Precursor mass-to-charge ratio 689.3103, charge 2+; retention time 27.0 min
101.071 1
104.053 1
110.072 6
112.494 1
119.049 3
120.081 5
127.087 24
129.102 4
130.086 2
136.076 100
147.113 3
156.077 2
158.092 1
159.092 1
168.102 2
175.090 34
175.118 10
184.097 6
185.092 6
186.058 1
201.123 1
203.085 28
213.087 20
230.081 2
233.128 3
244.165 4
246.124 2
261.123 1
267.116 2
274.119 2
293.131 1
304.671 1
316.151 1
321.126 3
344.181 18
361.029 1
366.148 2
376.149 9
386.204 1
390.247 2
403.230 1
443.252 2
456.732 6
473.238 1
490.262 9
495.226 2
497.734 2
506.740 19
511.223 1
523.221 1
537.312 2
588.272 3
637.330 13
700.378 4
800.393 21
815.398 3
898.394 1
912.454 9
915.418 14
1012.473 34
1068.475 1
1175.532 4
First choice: AMYPDYFSK[Succinyl]R
Match confidence: 99%
PTMs: succinylation on K9; Formula: C63H88N14O19S; Calculated monoisotopic mass: 1376.6071 Da; Error: -0.8 ppm; Intensity explained: 73%; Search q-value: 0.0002; Protein: NADH dehydrogenase [ubiquinone] 1 beta subcomplex subunit 9 (Ndufb9, Q9CQJ8); Location: 113-122; Taxon: Mus musculus; Precursor neutral mass: 1376.606 Da; Order not fixed by the main ion series: A1-M2
Fragment ions:
101.071 1 ?
104.053 1 Imm-M
110.072 6 ?
112.494 1 ?
119.049 3 ?
120.081 5 Imm-F
127.087 24 ?
129.102 4 ?
130.086 2 ?
136.076 100 Imm-Y
147.113 3 ?
156.077 2 ?
158.092 1 y1-17
159.092 1 ?
168.102 2 ?
175.090 34 a2
175.118 10 y1
184.097 6 ?
185.092 6 internal-PD-28
186.058 1 ?
201.123 1 ?
203.085 28 b2
213.087 20 internal-PD
230.081 2 ?
233.128 3 internal-YP-28
244.165 4 ?
246.124 2 ?
261.123 1 internal-YP
267.116 2 ?
274.119 2 ?
293.131 1 ?
304.671 1 ?
316.151 1 internal-SK[Succinyl]
321.126 3 ?
344.181 18 ?
361.029 1 ?
366.148 2 b3
376.149 9 internal-YPD
386.204 1 y2-17
390.247 2 ?
403.230 1 y2
443.252 2 ?
456.732 6 ?
473.238 1 y3-17
490.262 9 y3
495.226 2 ?
497.734 2 y7-18^2
506.740 19 y7^2
511.223 1 ?
523.221 1 internal-PDYF
537.312 2 ?
588.272 3 y8^2
637.330 13 y4
700.378 4 ?
800.393 21 y5
815.398 3 ?
898.394 1 y6-17
912.454 9 ?
915.418 14 y6
1012.473 34 y7
1068.475 1 ?
1175.532 4 y8

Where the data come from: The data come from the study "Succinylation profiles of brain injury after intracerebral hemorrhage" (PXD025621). The sample was sourced from Mus musculus. Brain tissue lysed in urea buffer with nicotinamide and trichostatin A, trypsin-digested, succinyllysine peptides enriched with antibody beads, C18 ZipTip desalting; EASY-nLC 1200 reverse-phase gradient, Q Exactive HF(-X) data-dependent HCD, label-free quantification. Conditions of this sample: strain: C57BL/6; material: brain tissue; treatment: sham (saline injection); time: 3 days after surgery; extract: succinyllysine-enriched peptides. Digestion enzyme: trypsin. Data were collected with HCD fragmentation on Q Exactive HF.